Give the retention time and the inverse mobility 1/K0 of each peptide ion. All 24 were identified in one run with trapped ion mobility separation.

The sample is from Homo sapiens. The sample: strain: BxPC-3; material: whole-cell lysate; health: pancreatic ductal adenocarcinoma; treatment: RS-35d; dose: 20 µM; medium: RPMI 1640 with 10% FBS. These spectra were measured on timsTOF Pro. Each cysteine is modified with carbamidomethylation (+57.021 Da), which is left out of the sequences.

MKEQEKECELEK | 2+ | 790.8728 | 11.8 min | 1.015
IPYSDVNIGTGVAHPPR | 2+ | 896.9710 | 30.0 min | 1.165
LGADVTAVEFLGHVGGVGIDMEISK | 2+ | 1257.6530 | 55.9 min | 1.393
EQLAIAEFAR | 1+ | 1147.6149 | 35.9 min | 1.256
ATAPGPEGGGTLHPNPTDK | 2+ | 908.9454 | 18.8 min | 1.087
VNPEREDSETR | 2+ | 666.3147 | 7.6 min | 0.972
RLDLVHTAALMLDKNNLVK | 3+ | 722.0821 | 42.4 min | 1.038
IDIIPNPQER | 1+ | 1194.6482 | 31.9 min | 1.250
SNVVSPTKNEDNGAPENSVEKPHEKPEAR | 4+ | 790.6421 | 15.6 min | 1.010
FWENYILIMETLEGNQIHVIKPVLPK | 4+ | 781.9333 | 57.7 min | 1.051
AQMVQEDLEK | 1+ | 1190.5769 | 21.4 min | 1.221
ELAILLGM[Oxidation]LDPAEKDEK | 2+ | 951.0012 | 43.3 min | 1.233
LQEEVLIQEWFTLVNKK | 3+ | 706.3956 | 55.1 min | 0.952
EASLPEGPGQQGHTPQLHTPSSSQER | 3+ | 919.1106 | 22.9 min | 0.955
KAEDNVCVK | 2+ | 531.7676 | 7.9 min | 0.838
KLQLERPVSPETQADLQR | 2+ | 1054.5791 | 24.9 min | 1.242
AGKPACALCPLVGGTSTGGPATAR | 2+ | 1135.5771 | 28.0 min | 1.251
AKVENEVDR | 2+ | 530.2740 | 9.7 min | 0.848
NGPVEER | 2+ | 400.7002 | 18.7 min | 0.758
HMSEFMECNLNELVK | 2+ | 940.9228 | 38.1 min | 1.134
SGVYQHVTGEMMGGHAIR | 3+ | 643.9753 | 25.9 min | 0.920
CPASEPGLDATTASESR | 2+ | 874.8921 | 22.2 min | 1.079
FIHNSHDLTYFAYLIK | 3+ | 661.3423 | 41.5 min | 0.940
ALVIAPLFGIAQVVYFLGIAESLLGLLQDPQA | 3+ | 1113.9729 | 59.1 min | 1.357